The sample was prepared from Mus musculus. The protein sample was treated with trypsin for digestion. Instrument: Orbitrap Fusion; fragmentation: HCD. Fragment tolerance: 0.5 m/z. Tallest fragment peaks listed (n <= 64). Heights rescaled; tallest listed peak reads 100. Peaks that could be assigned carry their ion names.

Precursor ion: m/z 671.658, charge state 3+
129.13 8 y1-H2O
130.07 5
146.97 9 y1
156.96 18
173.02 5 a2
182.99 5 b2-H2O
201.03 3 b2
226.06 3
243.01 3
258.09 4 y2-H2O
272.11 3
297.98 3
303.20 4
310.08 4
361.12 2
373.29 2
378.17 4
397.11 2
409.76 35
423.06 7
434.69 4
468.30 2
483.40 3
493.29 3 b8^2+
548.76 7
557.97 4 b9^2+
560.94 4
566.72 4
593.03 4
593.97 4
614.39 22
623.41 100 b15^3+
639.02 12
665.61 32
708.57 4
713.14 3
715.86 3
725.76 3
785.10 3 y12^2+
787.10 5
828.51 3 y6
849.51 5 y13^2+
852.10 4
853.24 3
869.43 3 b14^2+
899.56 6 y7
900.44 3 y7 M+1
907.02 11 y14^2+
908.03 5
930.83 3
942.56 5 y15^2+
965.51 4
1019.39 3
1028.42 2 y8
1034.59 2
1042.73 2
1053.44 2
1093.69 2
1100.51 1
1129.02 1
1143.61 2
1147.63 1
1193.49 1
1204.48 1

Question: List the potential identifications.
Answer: EADEQRQKEAYLEFEK [99%]

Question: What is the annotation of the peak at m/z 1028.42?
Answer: That peak, m/z 1028.42, is y8: the last 8 residues (EAYLEFEK), charge 1+.

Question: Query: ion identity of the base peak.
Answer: Peak at m/z 623.41, assigned b15^3+: the first 15 residues (EADEQRQKEAYLEFE), charge 3+.